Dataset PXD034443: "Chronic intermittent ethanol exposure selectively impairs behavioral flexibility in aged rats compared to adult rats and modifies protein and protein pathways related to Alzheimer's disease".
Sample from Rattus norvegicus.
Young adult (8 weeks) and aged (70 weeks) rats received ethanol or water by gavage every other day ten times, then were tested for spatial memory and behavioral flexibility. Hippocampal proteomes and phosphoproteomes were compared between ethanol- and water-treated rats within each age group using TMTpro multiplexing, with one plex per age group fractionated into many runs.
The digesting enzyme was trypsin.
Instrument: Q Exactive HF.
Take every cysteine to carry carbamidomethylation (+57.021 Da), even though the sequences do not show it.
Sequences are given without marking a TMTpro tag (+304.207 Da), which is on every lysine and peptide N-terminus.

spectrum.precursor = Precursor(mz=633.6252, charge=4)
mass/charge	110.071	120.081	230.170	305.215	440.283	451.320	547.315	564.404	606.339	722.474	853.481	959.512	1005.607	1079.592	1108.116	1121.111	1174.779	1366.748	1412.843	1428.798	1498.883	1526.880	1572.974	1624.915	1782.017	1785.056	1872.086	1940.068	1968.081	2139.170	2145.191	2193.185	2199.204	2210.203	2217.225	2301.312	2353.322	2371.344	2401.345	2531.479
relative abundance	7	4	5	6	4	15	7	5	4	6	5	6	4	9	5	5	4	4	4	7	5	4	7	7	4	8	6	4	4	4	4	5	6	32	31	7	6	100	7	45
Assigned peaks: -
Proposed peptides: unidentified
Measured neutral mass: 2530.472 Da